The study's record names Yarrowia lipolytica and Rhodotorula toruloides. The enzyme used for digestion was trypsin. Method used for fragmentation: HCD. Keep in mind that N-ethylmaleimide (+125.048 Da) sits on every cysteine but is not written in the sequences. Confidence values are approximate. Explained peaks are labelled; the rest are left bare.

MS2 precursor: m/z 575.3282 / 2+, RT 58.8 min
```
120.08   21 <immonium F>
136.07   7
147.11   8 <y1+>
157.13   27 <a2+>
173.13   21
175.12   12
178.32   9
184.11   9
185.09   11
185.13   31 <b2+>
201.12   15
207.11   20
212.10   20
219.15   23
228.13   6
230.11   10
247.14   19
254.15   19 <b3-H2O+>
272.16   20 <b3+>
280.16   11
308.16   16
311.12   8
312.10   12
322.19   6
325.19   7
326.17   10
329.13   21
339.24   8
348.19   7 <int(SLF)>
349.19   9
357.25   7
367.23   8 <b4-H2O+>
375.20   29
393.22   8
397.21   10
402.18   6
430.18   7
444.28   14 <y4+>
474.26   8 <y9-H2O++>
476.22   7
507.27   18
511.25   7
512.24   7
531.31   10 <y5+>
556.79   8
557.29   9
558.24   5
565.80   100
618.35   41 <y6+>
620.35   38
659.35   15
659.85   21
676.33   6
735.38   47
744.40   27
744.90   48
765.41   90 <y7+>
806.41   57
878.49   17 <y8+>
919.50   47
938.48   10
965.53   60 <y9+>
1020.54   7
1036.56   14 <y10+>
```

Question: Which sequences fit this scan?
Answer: LASLFSSPTVK
Match confidence: 99%

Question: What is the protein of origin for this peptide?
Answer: Proteophosphoglycan 5 (FGENESH: predicted gene_5.187, A0A0K3CHW7, Rhodotorula toruloides), residues 253 to 263; the same sequence is also encoded elsewhere (other genes: 2).